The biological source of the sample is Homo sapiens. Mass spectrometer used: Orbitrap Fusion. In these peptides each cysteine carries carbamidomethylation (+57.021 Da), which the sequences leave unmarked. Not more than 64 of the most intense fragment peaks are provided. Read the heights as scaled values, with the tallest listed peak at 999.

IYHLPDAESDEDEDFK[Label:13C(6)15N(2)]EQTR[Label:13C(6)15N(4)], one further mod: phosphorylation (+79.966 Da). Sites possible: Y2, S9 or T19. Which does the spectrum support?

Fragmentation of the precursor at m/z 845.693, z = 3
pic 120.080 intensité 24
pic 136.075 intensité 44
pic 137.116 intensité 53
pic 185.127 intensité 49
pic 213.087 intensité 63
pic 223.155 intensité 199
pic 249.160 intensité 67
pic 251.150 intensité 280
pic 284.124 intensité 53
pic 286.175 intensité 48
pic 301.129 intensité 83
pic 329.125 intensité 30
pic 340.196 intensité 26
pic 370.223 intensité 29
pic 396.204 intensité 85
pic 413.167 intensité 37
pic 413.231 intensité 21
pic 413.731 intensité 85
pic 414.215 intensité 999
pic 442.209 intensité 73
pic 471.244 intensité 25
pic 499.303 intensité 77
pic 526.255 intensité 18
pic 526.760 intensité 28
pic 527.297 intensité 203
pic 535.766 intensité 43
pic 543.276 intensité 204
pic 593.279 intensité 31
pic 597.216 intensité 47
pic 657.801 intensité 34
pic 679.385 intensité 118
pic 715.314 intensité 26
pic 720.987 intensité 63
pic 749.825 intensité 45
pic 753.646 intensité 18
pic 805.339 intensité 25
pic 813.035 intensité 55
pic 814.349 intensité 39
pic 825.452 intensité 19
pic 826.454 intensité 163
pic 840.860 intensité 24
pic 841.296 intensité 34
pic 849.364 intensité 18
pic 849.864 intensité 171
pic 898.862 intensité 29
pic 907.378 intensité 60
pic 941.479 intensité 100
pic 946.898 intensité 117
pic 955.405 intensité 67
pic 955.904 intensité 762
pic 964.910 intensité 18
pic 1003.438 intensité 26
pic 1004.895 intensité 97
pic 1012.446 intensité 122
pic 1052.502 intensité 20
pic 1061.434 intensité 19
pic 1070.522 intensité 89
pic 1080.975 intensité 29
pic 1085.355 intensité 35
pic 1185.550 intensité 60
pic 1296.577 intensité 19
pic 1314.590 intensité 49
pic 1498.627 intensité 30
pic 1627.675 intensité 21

The assignment to S9 agrees with b_3 at 414.215, b_4 at 527.297 and y_16^2 at 1004.895, while the assignment to Y2 does not. Evidence: y_4 at 543.276, y_5 at 679.385 and y_6 at 826.454. Fits S9. Does not fit T19. The location is S9: IYHLPDAES[Phospho]DEDEDFK[Label:13C(6)15N(2)]EQTR[Label:13C(6)15N(4)].

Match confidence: secure
Fragment ions: b_3 (414.215) | y_16-H3PO4^2 (955.904) | int HL (251.150) | y_4 (543.276) | b_4 (527.297) | int HL-CO (223.155) | y_14-H3PO4^2 (849.864) | y_6 (826.454) | y_5 (679.385) | y_7 (941.479) | y_16^2 (1004.895) | y_8 (1070.522) | b_3-H2O (396.204) | y_6^2 (413.731) | int YH (301.129) | a_4 (499.303) | a_2 (249.160) | int PD (213.087) | y_15-H3PO4^2 (907.378) | y_9 (1185.550) | precursor-H3PO4^3 (813.035) | int PDA (284.124) | y_1 (185.127) | y_10 (1314.590) | y_2 (286.175) | y_12-H3PO4^2 (749.825) | immonium Y (136.075) | y_8^2 (535.766) | y_13-H3PO4^2 (814.349) | int PDAE (413.167) | y_10^2 (657.801) | y_9^2 (593.279) | y_18-H3PO4^2 (1080.975) | y_14^2 (898.862) | y_8-H2O^2 (526.760) | y_5^2 (340.196) | y_11^2 (715.314) | y_7^2 (471.244) | immonium F (120.080) | y_13-H3PO4 (1627.675) | int FK[Label:13C(6)15N(2)]E (413.231) | b_17^2 (1061.434) | y_10-H2O (1296.577) | y_18^3 (753.646)